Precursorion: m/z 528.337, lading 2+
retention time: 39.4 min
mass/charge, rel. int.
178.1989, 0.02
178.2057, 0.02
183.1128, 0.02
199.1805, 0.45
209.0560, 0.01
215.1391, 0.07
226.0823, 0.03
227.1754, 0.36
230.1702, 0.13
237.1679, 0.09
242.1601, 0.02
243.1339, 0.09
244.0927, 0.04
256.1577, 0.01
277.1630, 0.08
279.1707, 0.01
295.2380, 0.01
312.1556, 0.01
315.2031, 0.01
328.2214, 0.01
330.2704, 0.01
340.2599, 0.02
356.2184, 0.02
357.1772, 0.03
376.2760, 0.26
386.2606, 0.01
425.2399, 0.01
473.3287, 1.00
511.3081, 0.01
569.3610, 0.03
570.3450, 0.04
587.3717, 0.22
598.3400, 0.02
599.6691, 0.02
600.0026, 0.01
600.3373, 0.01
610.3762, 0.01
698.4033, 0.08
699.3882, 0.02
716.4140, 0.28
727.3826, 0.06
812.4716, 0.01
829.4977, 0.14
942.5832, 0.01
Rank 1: ILIENPK[TMT6plex] (moderate) / LLLENPK[TMT6plex] (very low)
Peak labels (best match): 199.1805 is a2, 215.1391 is int. IE-CO, 226.0823 is int. EN-H2O, 227.1754 is b2, 230.1702 is cleaved tag, 243.1339 is int. IE, 244.0927 is int. EN, 340.2599 is b3, 356.2184 is int. LIE, 357.1772 is int. IEN, 376.2760 is y1, 473.3287 is y2, 569.3610 is y3-H2O, 570.3450 is y3-NH3, 587.3717 is y3, 698.4033 is y4-H2O, 699.3882 is y4-NH3, 716.4140 is y4, 812.4716 is y5-NH3, 829.4977 is y5, 942.5832 is y6

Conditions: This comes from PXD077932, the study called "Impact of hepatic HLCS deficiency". The material is from Mus musculus. Digestion enzyme: trypsin. Peptides were fragmented with HCD and the spectra were recorded on Orbitrap Fusion Lumos.